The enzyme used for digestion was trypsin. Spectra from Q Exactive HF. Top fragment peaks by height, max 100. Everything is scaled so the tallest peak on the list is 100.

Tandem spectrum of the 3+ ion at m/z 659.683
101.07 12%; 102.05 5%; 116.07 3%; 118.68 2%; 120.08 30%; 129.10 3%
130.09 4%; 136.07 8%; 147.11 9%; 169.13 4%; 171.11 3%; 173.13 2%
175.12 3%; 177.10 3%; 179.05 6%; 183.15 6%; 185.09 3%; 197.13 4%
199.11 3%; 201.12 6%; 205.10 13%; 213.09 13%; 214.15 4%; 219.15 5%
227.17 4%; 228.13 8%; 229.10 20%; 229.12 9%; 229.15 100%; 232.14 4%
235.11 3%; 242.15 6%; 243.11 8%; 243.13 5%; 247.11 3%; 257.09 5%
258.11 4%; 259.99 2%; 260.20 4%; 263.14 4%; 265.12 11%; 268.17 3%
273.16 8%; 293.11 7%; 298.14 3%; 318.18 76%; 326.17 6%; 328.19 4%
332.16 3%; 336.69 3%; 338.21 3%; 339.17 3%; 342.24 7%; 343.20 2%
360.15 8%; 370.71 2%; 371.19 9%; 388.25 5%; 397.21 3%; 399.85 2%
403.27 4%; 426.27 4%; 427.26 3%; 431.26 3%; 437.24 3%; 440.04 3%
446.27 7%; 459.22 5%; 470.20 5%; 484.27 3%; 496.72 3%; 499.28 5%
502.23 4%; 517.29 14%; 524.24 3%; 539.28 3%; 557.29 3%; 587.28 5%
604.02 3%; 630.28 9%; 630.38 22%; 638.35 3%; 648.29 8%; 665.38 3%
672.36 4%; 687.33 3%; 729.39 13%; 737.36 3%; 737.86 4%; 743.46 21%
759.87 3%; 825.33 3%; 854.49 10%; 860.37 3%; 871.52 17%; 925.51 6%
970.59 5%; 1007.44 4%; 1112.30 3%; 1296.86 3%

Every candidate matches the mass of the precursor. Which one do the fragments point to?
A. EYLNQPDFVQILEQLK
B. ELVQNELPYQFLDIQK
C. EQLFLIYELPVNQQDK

EYLNQPDFVQILEQLK, labeled A. Matches (b and y ions) = 12 for A, 3 for B and 3 for C.

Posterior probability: 99%
Matched peaks: 101.07 is immonium Q; 102.05 is a1; 120.08 is immonium F; 129.10 is y1-H2O; 130.09 is y1-NH3; 136.07 is immonium Y; 147.11 is y1; 260.20 is y2; 265.12 is a2; 293.11 is b2; 360.15 is internal PDF; 371.19 is internal LEQ; 388.25 is y3; 427.26 is y7-H2O++; 459.22 is internal PDFV; 484.27 is internal QILE; 499.28 is y4-H2O; 502.23 is b4-H2O; 517.29 is y4; 587.28 is internal PDFVQ; 630.28 is b5-H2O; 630.38 is y5; 648.29 is b5; 743.46 is y6; 854.49 is y7-NH3; 860.37 is b7; 871.52 is y7; 970.59 is y8; 1007.44 is b8